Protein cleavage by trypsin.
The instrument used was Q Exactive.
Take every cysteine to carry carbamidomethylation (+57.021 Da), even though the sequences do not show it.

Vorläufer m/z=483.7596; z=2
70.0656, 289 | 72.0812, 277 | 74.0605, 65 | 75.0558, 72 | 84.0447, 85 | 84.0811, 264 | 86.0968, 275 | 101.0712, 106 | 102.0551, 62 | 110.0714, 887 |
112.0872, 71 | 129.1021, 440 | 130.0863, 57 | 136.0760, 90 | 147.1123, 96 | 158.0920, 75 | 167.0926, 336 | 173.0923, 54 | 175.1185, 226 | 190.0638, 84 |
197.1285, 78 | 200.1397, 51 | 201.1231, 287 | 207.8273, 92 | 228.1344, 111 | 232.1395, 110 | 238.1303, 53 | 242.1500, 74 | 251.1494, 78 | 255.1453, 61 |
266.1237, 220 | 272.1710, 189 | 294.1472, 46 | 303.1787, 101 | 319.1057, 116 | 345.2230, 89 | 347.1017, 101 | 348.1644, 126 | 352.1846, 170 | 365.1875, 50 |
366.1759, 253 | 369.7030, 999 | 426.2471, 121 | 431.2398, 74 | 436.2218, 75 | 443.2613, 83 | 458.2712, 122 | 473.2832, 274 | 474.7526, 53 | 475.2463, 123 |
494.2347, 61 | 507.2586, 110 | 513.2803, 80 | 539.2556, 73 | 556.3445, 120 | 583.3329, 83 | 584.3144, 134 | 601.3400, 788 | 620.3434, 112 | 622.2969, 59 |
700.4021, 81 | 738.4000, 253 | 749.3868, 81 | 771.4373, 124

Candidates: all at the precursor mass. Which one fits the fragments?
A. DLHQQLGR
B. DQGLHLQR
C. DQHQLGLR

Answer: A (DLHQQLGR).

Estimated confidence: 99%
Peak identities: 84.0447 -> immonium Q-NH3, 86.0968 -> immonium L/I, 101.0712 -> immonium Q, 110.0714 -> immonium H, 112.0872 -> immonium R-NH3, 158.0920 -> y1-NH3, 175.1185 -> y1, 201.1231 -> a2, 232.1395 -> y2, 238.1303 -> internal-HQ-CO, 242.1500 -> internal-QL, 251.1494 -> internal-LH, 266.1237 -> internal-HQ, 345.2230 -> y3, 348.1644 -> b3-H2O, 366.1759 -> b3, 369.7030 -> y6++, 426.2471 -> y7++, 473.2832 -> y4, 474.7526 -> p-H2O++, 475.2463 -> p-NH3++, 494.2347 -> b4, 584.3144 -> y5-NH3, 601.3400 -> y5, 622.2969 -> b5, 738.4000 -> y6